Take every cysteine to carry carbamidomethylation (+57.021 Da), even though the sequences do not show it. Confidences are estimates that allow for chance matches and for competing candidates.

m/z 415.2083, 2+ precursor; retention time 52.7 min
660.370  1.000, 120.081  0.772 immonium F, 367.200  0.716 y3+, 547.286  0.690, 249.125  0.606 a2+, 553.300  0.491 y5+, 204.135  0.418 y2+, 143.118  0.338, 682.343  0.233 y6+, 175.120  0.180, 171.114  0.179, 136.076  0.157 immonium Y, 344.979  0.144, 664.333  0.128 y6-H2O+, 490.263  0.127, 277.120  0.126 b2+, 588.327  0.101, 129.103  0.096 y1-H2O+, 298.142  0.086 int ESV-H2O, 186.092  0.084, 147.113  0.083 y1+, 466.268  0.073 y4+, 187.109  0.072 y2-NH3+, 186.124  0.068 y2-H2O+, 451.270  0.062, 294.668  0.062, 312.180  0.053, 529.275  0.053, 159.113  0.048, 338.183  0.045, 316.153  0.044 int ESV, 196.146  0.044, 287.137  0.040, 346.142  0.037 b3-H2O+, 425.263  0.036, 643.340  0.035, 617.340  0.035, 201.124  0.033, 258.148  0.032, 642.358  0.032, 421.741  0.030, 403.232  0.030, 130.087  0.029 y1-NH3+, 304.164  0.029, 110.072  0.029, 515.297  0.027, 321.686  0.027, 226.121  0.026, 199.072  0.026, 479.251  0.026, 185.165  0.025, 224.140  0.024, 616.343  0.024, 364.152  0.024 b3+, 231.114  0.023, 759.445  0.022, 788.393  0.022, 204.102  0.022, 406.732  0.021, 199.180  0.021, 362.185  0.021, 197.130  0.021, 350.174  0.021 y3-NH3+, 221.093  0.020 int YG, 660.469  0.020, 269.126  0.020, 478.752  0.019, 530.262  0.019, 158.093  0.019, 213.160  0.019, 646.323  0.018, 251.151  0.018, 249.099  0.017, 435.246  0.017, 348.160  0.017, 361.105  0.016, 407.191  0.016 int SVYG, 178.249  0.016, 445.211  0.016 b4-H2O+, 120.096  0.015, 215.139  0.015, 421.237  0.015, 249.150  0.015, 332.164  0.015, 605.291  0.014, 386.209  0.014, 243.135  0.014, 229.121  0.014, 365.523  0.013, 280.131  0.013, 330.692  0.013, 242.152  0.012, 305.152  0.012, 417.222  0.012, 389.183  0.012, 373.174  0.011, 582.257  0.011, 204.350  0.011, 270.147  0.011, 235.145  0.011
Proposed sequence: FESVYGK
Reliability: 99%
Not ruled out: none close
Mods: none; Elemental formula: C39H56N8O12; Precursor error: +0.3 ppm; Cleavages seen: 6 of 6; From protein: Vitellogenin-6 (vit-6, P18948); Residues: 680-686; Order not shown by the fragments: none
Probable co-eluting peptide: AVLGSVER (2+), giving b2+ 171.114, y1+ 175.120, y2+ 304.164, y3+ 403.232, y4+ 490.263, y5+ 547.286, y6+ 660.370

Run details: The sample analysed here came from Caenorhabditis elegans. The study asks how two protective Pseudomonas isolates from the natural C. elegans microbiota change the host proteome. Wild-type worms were raised on peptone-free medium plates with lawns of P. lurida MYb11, P. fluorescens MYb115 or the control E. coli OP50, and were harvested as young adults, with four biological replicates per diet. Sample conditions: material: whole body; genotype: wild type; treatment: Pseudomonas lurida MYb11; time: 12 h post L4 (young adult); medium: peptone-free medium plates. Digestion was done with trypsin. Instrument used: Orbitrap Fusion Lumos. Fragmentation used: HCD.